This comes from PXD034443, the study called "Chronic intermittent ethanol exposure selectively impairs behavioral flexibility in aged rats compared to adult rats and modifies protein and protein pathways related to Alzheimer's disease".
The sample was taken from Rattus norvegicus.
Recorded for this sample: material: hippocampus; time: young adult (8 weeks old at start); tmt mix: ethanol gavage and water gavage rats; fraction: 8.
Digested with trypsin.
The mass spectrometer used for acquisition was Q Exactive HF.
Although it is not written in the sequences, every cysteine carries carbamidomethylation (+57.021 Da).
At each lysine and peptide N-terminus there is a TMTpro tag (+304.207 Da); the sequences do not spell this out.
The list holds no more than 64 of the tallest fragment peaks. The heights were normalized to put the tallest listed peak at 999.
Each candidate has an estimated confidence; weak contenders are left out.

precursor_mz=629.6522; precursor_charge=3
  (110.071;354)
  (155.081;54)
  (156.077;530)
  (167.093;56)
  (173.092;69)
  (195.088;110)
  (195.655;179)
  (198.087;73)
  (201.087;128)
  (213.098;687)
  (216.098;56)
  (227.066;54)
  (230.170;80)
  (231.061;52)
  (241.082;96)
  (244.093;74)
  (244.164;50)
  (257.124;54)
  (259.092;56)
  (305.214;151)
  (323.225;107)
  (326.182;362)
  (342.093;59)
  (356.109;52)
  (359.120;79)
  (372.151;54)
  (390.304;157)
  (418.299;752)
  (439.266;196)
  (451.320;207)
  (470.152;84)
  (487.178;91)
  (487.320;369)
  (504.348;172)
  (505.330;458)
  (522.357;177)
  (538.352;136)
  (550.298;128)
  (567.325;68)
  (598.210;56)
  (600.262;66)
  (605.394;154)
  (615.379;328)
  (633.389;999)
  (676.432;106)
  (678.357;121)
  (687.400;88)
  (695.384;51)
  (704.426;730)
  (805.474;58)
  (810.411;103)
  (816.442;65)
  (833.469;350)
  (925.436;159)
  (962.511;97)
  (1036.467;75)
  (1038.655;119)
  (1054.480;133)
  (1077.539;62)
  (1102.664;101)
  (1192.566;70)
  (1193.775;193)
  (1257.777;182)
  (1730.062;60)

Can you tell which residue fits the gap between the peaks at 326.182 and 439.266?
The step is 113.084; leucine or isoleucine (L/I) has residue mass 113.084 and matches it.

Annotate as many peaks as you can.
156.077	y1 +H
213.098	y2 +G
326.182	y3 +L
439.266	y4 +L
567.325	y5 +Q
695.384	y6 +Q
810.411	y7 +D
925.436	y8 +D
1054.480	y9 +E
418.299	b1 +I
505.330	b2 +S
633.389	b3 +Q
704.426	b4 +A
833.469	b5 +E
962.511	b6 +E
1077.539	b7 +D
1192.566	b8 +D
195.088	y2-H2O
550.298	y5-NH3
678.357	y6-NH3
1036.467	y9-H2O
487.320	b2-H2O
615.379	b3-H2O
687.400	b4-NH3
816.442	b5-NH3
390.304	a1
605.394	a3
676.432	a4
805.474	a5
173.092	int(AE-CO)
198.087	int(SQ-H2O)
201.087	int(AE)
216.098	int(SQ)
231.061	int(DD)
241.082	int(EE-H2O)
244.093	int(DQ)
257.124	int(QQ)
259.092	int(EE)
359.120	int(DDQ)
372.151	int(DQQ)
487.178	int(DDQQ)
110.071	immonium H
305.214	cleaved tag

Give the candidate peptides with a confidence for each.
ISQAEEDDQQLLGH [near certain]